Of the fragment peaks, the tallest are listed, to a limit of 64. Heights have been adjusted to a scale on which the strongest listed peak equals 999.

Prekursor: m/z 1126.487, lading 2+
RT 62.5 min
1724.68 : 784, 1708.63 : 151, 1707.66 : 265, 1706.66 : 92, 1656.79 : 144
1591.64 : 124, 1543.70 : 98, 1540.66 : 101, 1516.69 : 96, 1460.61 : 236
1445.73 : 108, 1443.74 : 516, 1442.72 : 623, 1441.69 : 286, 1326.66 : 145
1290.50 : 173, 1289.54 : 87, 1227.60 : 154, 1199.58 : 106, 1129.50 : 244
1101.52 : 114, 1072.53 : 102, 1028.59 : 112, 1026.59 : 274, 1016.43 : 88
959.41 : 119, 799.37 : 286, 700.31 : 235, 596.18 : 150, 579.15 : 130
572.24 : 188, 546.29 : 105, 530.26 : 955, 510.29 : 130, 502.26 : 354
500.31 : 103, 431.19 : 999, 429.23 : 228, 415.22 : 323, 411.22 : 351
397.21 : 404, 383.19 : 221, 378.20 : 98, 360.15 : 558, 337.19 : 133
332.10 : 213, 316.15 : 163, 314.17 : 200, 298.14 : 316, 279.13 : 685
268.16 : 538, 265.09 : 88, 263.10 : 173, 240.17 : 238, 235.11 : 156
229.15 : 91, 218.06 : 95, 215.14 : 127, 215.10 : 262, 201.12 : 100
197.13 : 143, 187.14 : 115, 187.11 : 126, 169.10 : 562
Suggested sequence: VDVTLPSSYHGAVC(cam)GLC(cam)GNMD 0.99
Modifications: carbamidomethylation on C14 and carbamidomethylation on C17; Molecular formula: C93H146N26O33S3; Theoretical neutral mass: 2250.9708 Da; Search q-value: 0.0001; From protein: IgGFc-binding protein (FCGBP, Q9Y6R7); Taxon: Homo sapiens; Termini: one end was not made by the enzyme; Order not fixed by the main ion series: V1-D2, P6-Y9, H10-A12, C14-G15, C17-N19, M20-D21
Ion assignments:
1724.68 : 784 = y16, 1708.63 : 151 = unknown, 1707.66 : 265 = y16-17, 1706.66 : 92 = y16-18, 1656.79 : 144 = b16
1591.64 : 124 = unknown, 1543.70 : 98 = b15, 1540.66 : 101 = unknown, 1516.69 : 96 = unknown, 1460.61 : 236 = unknown
1445.73 : 108 = unknown, 1443.74 : 516 = unknown, 1442.72 : 623 = unknown, 1441.69 : 286 = unknown, 1326.66 : 145 = b13
1290.50 : 173 = y12, 1289.54 : 87 = unknown, 1227.60 : 154 = b12, 1199.58 : 106 = unknown, 1129.50 : 244 = unknown
1101.52 : 114 = unknown, 1072.53 : 102 = unknown, 1028.59 : 112 = unknown, 1026.59 : 274 = unknown, 1016.43 : 88 = unknown
959.41 : 119 = unknown, 799.37 : 286 = unknown, 700.31 : 235 = unknown, 596.18 : 150 = y5, 579.15 : 130 = y5-17
572.24 : 188 = int. PSSYH, 546.29 : 105 = unknown, 530.26 : 955 = unknown, 510.29 : 130 = b5-18, 502.26 : 354 = unknown
500.31 : 103 = unknown, 431.19 : 999 = unknown, 429.23 : 228 = int. DVTL, 415.22 : 323 = b4, 411.22 : 351 = unknown
397.21 : 404 = b4-18, 383.19 : 221 = unknown, 378.20 : 98 = unknown, 360.15 : 558 = unknown, 337.19 : 133 = unknown
332.10 : 213 = int. C(cam)GN, 316.15 : 163 = int. DVT, 314.17 : 200 = b3, 298.14 : 316 = int. DVT-18, 279.13 : 685 = unknown
268.16 : 538 = unknown, 265.09 : 88 = y2, 263.10 : 173 = unknown, 240.17 : 238 = unknown, 235.11 : 156 = unknown
229.15 : 91 = unknown, 218.06 : 95 = unknown, 215.14 : 127 = unknown, 215.10 : 262 = b2, 201.12 : 100 = unknown
197.13 : 143 = unknown, 187.14 : 115 = unknown, 187.11 : 126 = a2, 169.10 : 562 = unknown

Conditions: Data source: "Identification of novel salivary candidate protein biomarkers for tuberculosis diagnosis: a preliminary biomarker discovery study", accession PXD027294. Sample origin: Homo sapiens. Recorded for this sample: material: saliva. Protease used: trypsin. Data were collected with HCD fragmentation on Q Exactive.